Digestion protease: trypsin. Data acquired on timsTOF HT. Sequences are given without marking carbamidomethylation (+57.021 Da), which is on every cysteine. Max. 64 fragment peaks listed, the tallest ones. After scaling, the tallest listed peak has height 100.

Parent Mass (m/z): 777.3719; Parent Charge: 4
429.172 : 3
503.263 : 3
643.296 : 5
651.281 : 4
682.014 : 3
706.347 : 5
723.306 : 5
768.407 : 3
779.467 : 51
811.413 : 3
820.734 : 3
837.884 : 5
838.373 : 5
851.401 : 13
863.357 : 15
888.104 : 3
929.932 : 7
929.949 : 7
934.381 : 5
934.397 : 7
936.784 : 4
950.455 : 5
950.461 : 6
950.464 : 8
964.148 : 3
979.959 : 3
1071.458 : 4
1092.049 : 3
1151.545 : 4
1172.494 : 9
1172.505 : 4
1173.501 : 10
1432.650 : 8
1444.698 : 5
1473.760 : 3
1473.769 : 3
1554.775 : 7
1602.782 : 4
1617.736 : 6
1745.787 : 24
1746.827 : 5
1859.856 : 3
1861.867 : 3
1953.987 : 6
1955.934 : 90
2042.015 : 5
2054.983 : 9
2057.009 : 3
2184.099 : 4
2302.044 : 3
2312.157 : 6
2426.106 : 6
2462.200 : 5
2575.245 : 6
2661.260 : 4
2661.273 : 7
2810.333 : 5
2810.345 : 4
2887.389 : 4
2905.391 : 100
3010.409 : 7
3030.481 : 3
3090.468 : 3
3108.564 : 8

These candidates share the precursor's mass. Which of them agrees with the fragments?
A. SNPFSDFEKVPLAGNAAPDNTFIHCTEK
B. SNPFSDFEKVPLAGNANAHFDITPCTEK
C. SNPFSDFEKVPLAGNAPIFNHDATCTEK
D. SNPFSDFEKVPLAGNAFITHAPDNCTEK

D - SNPFSDFEKVPLAGNAFITHAPDNCTEK. How many b and y ions does each candidate match? 13 for A, 14 for B, 13 for C and 19 for D.

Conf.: 99%
Matched peaks: 429.172 b4-17 | 643.296 y11(2+) | 651.281 y5 | 837.884 y15(2+) | 863.357 y7 | 929.949 y17(2+) | 934.397 y8 | 936.784 y25(3+) | 1071.458 y9 | 1092.049 y20(2+) | 1151.545 b10 | 1172.505 y10 | 1432.650 y12 | 1444.698 y26-17(2+) | 1617.736 y14 | 1745.787 y16 | 1955.934 y18 | 2054.983 y19 | 2312.157 y21 | 2661.260 y24 | 2887.389 y26-18 | 2905.391 y26